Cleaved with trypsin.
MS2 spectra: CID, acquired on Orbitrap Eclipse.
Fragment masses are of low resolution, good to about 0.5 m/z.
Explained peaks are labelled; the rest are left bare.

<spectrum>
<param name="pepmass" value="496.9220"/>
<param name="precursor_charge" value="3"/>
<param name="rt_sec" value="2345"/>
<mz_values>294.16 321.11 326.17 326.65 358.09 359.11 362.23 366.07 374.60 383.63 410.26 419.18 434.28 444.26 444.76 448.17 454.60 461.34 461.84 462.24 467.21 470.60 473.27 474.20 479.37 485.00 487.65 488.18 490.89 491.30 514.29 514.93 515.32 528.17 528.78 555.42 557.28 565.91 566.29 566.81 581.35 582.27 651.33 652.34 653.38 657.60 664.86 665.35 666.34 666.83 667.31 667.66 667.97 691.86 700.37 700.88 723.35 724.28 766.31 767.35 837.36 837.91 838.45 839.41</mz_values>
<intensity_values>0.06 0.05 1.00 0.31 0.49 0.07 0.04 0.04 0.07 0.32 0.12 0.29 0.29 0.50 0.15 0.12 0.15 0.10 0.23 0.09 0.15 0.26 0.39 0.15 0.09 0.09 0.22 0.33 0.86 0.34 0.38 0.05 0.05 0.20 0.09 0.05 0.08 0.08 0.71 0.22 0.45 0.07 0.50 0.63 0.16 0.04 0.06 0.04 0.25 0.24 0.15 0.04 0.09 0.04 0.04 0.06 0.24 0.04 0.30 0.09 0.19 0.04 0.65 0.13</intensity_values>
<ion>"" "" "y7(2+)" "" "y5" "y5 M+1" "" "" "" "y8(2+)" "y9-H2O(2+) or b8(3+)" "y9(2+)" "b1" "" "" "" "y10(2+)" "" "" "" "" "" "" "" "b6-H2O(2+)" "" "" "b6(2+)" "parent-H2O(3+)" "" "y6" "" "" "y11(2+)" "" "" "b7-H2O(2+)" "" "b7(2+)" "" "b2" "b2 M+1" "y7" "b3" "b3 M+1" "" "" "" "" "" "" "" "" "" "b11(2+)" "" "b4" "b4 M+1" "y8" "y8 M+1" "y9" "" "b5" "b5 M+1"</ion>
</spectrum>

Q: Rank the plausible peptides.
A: (+304.21)-EFAADHRPGGGA, very high, 99%

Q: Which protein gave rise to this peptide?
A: N-acyl-L-amino acid amidohydrolase (KY5_1941c, A0A291Q5G9), residues 439 to 450.

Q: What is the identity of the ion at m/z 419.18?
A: At m/z 419.18: y9(2+), corresponding to the last 9 residues (ADHRPGGGA), charge 2+.

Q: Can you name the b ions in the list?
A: b1, b2, b3, b4, b5, b6, b7 and b11.

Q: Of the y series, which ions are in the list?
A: y5, y6, y7, y8, y9, y10 and y11.